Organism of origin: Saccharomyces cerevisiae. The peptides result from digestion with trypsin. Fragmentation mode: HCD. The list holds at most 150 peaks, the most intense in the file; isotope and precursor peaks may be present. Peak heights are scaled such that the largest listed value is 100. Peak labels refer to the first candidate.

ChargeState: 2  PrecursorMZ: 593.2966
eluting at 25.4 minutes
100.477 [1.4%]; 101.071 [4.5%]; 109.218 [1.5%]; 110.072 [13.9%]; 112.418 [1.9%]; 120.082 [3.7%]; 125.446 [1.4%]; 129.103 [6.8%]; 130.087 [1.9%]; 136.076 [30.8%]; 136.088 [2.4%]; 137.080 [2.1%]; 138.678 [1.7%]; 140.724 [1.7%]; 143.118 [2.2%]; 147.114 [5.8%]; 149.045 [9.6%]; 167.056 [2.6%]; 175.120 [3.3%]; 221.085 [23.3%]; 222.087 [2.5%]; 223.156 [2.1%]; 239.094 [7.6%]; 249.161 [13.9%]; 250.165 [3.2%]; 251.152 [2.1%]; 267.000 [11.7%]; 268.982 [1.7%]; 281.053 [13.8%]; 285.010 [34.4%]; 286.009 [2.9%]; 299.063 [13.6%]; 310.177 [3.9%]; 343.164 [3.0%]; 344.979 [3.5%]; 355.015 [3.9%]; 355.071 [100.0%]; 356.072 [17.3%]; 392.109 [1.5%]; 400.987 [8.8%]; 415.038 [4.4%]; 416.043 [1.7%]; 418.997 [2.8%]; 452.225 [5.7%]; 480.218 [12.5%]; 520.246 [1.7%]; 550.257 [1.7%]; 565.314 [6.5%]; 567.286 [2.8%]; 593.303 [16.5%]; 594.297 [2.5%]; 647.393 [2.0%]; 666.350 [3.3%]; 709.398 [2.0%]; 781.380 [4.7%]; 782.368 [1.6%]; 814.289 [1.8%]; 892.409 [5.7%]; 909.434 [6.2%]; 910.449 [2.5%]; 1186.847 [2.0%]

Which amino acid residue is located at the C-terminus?
K (lysine).

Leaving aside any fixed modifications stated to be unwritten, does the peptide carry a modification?
Modifications to report: none.

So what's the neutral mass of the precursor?
First m/z − 1.00728, then × 2: 1184.579 Da.

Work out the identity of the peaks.
147.114 -> y1, 310.177 -> y2, 567.286 -> y4, 666.350 -> y5, 781.380 -> y6, 909.434 -> y7, 520.246 -> b4, 129.103 -> y1-H2O, 130.087 -> y1-NH3, 550.257 -> y4-NH3, 892.409 -> y7-NH3, 249.161 -> a2, 101.071 -> Q immonium, 136.076 -> Y immonium, 137.080 -> Y immonium 13C, 250.165 -> a2 13C

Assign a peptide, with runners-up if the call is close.
YLQDVQEYK
Certainty: 99%
Competing matches: none found

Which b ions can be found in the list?
b4.

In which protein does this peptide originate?
Intron-encoded DNA endonuclease aI4 (AI4, P03878), residues 463 to 471.

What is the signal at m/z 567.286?
What appears at m/z 567.286 is y4, namely the last 4 residues (QEYK), charge 1+.

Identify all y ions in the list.
y1, y2, y4, y5, y6 and y7.